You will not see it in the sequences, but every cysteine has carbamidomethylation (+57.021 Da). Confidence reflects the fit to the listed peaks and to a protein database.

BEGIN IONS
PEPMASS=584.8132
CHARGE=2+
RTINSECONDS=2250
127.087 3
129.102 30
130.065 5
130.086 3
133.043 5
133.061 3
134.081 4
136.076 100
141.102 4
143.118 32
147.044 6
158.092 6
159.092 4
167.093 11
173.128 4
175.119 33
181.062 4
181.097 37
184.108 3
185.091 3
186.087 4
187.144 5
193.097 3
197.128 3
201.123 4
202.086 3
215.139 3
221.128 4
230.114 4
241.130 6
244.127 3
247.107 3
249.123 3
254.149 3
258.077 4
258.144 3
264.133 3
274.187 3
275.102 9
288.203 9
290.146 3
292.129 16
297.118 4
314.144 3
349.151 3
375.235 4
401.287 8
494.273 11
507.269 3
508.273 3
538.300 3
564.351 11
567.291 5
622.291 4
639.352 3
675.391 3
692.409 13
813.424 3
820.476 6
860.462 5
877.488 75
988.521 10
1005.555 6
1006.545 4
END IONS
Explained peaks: {"y(1)": 175.12, "y(2)": 288.20, "y(3)": 401.29, "y(4)": 564.35, "y(5)": 692.41, "y(6)": 820.48, "y(7)": 877.49, "y(8)": 1005.56, "b(2)": 292.13, "b(3)": 349.15, "y(1)-NH3": 158.09, "y(7)-NH3": 860.46, "y(8)-NH3": 988.52, "b(2)-NH3": 275.10, "a(2)": 264.13, "internal-QG": 186.09, "internal-QGQ": 314.14, "Y immonium": 136.08}
Rank 1: YQGQQYLLR
Confidence: 99%
Chemical formula: C53H81N15O15; Matched intensity: 54%; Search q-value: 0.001; Protein match: Gamma-crystallin C (CRYGC, P07315); Neutral mass: 1167.612 Da; Peptide ends: one end was not made by the enzyme

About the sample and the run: The material is from Homo sapiens. Sample conditions: material: lens fiber cells; extract: urea-insoluble fraction; lens region: outer nucleus. Proteins were digested with trypsin. Instrument: Q Exactive, HCD.